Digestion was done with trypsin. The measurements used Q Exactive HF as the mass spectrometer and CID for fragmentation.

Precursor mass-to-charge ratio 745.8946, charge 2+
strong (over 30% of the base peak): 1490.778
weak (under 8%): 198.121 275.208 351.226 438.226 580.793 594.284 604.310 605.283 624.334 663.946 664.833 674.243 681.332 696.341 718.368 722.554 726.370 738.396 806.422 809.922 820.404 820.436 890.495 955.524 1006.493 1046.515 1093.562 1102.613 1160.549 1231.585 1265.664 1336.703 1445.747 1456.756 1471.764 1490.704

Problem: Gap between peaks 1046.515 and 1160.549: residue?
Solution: The gap is 114.034, which matches asparagine (N), residue mass 114.043.

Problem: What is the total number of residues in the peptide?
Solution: 12 residues in total.

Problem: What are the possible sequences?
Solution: [Carbamidomethyl]-PAYFQRPENALK, probability 0.85

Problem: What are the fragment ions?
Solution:
- 198.121: a2
- 624.334: y10-18^2
- 820.404: b6
- 955.524: y8
- 1046.515: b8
- 1102.613: y9
- 1160.549: b9
- 1231.585: b10
- 1265.664: y10
- 1336.703: y11
- 1490.778: p

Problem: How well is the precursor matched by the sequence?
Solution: The deviation from the calculated m/z of 745.8912 is +4.6 ppm.

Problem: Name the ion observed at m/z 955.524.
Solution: m/z 955.524 is y8: the last 8 residues (QRPENALK), charge 1+.